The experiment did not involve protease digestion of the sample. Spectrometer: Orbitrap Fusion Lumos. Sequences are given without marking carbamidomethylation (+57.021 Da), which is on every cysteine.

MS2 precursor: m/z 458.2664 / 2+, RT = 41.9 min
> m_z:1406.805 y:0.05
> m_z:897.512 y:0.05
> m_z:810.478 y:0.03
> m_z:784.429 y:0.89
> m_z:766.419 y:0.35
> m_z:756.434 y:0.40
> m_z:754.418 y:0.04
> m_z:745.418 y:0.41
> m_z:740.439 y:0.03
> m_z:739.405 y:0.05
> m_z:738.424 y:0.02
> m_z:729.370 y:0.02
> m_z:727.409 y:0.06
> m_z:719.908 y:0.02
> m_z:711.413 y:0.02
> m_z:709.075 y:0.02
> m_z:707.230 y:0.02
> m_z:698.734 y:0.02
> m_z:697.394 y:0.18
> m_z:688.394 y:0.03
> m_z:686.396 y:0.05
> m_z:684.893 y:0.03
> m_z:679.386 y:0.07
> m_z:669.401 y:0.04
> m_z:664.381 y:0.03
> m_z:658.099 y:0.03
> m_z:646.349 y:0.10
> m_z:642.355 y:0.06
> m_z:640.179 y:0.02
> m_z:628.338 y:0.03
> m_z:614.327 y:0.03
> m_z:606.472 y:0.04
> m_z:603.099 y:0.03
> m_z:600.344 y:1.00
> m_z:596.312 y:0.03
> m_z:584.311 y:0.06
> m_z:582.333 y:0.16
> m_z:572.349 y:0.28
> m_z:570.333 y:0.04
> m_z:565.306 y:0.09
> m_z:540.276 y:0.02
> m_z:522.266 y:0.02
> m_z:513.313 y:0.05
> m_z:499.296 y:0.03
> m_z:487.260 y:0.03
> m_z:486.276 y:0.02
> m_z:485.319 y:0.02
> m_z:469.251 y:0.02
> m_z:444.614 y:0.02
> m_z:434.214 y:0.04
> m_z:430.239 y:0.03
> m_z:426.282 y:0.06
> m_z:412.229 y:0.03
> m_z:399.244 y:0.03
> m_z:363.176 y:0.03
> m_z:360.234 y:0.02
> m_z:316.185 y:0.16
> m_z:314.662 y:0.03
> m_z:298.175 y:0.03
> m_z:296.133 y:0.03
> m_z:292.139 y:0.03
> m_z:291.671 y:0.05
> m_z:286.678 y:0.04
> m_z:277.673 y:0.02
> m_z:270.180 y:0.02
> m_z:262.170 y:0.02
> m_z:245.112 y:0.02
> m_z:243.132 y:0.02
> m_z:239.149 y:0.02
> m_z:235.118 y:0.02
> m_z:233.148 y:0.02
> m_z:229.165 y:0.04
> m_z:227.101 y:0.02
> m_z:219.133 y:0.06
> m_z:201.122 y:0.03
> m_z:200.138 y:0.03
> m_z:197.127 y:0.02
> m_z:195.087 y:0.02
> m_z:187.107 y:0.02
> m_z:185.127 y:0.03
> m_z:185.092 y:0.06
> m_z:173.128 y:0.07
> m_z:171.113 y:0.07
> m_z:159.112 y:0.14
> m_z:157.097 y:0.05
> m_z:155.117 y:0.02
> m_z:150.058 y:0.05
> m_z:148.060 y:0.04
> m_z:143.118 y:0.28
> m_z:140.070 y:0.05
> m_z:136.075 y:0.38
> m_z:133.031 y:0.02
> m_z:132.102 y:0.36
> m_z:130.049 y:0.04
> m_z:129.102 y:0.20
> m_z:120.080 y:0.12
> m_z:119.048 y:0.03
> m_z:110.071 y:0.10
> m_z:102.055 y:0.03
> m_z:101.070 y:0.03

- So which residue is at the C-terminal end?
  L/I, leucine or isoleucine.

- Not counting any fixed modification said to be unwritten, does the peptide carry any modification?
  None.

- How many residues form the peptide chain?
  The peptide has 9 residues.

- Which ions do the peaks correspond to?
  132.102 -> y1, 143.118 -> a2, 157.097 -> SP-CO internal, 171.113 -> b2, 185.092 -> SP internal, 201.122 -> y2-H2O, 219.133 -> y2, 270.180 -> b3, 291.671 -> b6-H2O++, 298.175 -> y3-H2O, 316.185 -> y3, 426.282 -> b4, 430.239 -> VRSS internal, 485.319 -> a5, 513.313 -> b5, 572.349 -> a6, 582.333 -> b6-H2O, 600.344 -> b6, 628.338 -> y6-H2O, 646.349 -> y6, 669.401 -> a7, 679.386 -> b7-H2O, 697.394 -> b7, 727.409 -> y7-H2O, 745.418 -> y7, 756.434 -> a8, 766.419 -> b8-H2O, 784.429 -> b8

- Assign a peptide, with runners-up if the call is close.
  #1 GLVRSSPSL, probability 99%

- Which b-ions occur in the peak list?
  b2, b3, b4, b5, b6, b7 and b8.

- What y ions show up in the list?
  y1, y2, y3, y6 and y7.

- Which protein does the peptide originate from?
  Protein SYS1 homolog (SYS1, Q8N2H4, Homo sapiens), residues 39 to 47.

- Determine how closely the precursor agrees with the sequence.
  The deviation from the calculated m/z of 458.2665 is -0.3 ppm.